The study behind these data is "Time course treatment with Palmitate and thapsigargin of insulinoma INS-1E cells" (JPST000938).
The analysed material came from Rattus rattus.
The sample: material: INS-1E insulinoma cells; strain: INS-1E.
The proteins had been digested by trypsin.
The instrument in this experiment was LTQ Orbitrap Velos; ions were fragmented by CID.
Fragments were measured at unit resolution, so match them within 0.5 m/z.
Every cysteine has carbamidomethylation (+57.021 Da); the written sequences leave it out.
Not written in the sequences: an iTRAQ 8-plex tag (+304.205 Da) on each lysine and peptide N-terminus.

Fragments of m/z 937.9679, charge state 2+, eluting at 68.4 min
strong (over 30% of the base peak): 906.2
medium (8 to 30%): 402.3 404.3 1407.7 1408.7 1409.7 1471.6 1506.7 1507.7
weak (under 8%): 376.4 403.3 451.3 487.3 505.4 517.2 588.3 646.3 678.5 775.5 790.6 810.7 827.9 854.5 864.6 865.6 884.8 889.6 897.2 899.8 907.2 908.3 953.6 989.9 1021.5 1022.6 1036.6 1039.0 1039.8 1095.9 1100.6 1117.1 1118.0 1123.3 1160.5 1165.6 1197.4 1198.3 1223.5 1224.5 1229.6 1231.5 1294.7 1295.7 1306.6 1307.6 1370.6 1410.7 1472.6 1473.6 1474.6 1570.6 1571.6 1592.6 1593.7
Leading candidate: VTM[+15.9949]W[+15.9949]VFEEDIGGR, fairly confident, 90%
Molecular formula: C76[13C]7H127N20[15N]O26S; Intensity explained: 22%; Backbone bonds with an ion: 9 of 12; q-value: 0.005; Source protein: Glycerol-3-phosphate dehydrogenase [NAD(+)], cytoplasmic (Gpd1, O35077); Location: 36-48; Neutral mass: 1873.921 Da; Order not fixed by the main ion series: I10-R13
Peak labels: y4 (402.3), y4 M+1 (403.3), b1 (404.3), b2-H2O (487.3), b2 (505.4), y5 (517.2), y6 (646.3), y7 (775.5), b5 (953.6), y9 (1021.5), y9 M+1 (1022.6), b6 (1100.6), y10 (1223.5), y10 M+1 (1224.5), y12 (1471.6), y12 M+1 (1472.6)